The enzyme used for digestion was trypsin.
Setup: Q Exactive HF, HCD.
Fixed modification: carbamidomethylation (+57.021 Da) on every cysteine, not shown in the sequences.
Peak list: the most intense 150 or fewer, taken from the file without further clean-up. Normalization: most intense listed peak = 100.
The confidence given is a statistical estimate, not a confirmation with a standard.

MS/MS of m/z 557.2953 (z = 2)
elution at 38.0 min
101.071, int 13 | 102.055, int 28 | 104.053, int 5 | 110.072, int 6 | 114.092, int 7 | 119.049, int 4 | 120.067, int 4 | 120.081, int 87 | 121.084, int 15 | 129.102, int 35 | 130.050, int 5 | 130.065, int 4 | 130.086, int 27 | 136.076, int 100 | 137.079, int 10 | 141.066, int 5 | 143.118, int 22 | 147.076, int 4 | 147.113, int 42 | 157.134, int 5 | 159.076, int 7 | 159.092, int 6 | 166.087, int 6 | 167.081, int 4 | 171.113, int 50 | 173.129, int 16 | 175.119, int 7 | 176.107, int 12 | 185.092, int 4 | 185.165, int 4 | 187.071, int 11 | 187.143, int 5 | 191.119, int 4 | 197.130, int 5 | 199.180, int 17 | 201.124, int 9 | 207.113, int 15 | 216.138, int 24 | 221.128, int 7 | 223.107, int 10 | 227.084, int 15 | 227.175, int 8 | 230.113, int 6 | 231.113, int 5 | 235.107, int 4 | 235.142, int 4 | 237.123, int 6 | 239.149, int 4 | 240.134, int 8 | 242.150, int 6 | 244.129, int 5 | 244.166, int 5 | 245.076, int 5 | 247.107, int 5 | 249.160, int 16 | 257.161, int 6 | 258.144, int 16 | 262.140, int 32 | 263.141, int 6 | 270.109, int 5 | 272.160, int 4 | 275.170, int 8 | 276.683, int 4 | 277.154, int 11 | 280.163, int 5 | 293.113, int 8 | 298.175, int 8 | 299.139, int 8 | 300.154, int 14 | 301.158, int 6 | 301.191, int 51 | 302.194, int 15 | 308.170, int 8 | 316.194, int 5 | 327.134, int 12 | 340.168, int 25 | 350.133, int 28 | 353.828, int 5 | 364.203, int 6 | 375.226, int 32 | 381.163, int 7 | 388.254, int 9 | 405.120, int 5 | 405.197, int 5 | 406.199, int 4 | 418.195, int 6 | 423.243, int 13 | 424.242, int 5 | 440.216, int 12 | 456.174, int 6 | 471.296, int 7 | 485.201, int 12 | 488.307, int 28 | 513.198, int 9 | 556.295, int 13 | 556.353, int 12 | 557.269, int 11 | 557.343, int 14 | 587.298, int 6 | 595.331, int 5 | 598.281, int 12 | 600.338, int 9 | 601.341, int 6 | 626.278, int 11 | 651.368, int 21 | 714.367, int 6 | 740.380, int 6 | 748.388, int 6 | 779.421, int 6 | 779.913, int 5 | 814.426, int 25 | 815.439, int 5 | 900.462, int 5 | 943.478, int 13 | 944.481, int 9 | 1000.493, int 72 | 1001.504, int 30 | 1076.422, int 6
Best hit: IGEYYLLDK - confident
PTMs: none | Formula: C53H80N10O16 | Precursor error: +0.6 ppm | Share of listed intensity explained: 44% | Bond coverage: 8 of 8 | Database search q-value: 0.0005
Fragment ions: 136.076 Y immonium; 1000.493 y8; 171.113 b2; 147.113 y1; 129.102 y1-H2O; 262.140 y2; 375.226 y3; 1001.504 y8 isotope; 350.133 int(GEY); 488.307 y4; 102.055 E immonium; 130.086 y1-NH3; 814.426 y6; 143.118 a2; 651.368 y5; 300.154 b3; 943.478 y7; 440.216 int(YYL); 626.278 b5; 137.079 Y immonium isotope; 944.481 y7 isotope; 513.198 int(GEYY); 263.141 y2 isotope; 456.174 int(EYY); 301.158 b3 isotope; 244.129 y2-H2O; 272.160 a3